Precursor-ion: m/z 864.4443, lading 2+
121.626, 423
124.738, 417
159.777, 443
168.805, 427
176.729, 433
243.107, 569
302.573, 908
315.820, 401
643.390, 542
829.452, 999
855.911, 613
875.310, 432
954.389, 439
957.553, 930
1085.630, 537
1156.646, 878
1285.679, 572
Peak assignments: y6 (643.390), y7 +W (829.452), y8 +K (957.553), y9 +Q (1085.630), y10 +A (1156.646), y11 +E (1285.679), b3 +AGN (243.107), precursor-NH3²⁺ (855.911)
Top candidate: AGNEAEAQKWNGALLR
Conf.: strong, 90%
Modifications: none
Matched intensity: 57%
Source protein: UDP-glucose 4-epimerase (ASPBRDRAFT_190464, A0A1L9UZN8)
Location: 181-196
Species: Aspergillus brasiliensis
Neutral mass: 1726.874 Da
Residues the ladder does not order: A1-N3, E4-A5, N11-R16

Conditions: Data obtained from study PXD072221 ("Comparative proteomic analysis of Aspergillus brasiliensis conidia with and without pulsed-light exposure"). Organism: Aspergillus brasiliensis CBS 101740. Conditions of this sample: strain: CBS 101740; material: conidia; treatment: pulsed light; dose: 1.24 J/cm2. Proteins were subjected to digestion with trypsin. Instrument for these spectra: Q Exactive HF.